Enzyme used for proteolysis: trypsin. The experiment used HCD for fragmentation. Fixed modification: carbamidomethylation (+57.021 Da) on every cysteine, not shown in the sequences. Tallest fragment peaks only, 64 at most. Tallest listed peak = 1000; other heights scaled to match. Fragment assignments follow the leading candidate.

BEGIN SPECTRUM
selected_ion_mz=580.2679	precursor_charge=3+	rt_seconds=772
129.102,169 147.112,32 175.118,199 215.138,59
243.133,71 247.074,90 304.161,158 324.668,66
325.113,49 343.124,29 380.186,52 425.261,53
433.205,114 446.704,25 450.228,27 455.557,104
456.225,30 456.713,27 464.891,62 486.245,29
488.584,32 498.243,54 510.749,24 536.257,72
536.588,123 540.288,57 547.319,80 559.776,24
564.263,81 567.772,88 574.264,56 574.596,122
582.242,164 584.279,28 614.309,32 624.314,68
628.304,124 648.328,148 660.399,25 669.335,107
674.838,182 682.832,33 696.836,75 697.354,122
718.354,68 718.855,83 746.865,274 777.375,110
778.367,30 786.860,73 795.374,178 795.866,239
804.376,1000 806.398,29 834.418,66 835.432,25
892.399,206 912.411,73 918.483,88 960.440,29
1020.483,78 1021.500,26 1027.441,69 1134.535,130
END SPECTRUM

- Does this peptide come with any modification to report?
  Yes, deamidation on N2.

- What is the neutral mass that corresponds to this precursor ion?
  1737.782 Da; that is (m/z − 1.00728) times 3.

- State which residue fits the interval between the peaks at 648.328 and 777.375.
  The gap equals 129.047 and corresponds to glutamate (E), which has a residue mass of 129.043.

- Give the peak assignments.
  175.118 is y1; 304.161 is y2; 433.205 is y3; 648.328 is y5; 324.668 is y5 2+; 777.375 is y6; 892.399 is y7; 446.704 is y7 2+; 510.749 is y8 2+; 1134.535 is y9; 567.772 is y9 2+; 624.314 is y10 2+; 674.838 is y11 2+; 718.354 is y12 2+; 746.865 is y13 2+; 498.243 is y13 3+; 804.376 is y14 2+; 536.588 is y14 3+; 247.074 is b2; 380.186 is y6-H2O 2+; 795.374 is y14-H2O 2+; 795.866 is y14-NH3 2+; 574.264 is prec-H2O 3+; 574.596 is prec-NH3 3+; 215.138 is internal TL; 718.855 is y12 2+ isotope

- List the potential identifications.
  MN[+0.9840]GSTLNKDESKEER, probability 99%
Probably co-isolated: MDDQEDLHR/2 at m/z 579.74, with 425.261 is y3; 540.288 is y4; 912.411 is y7; 1027.441 is y8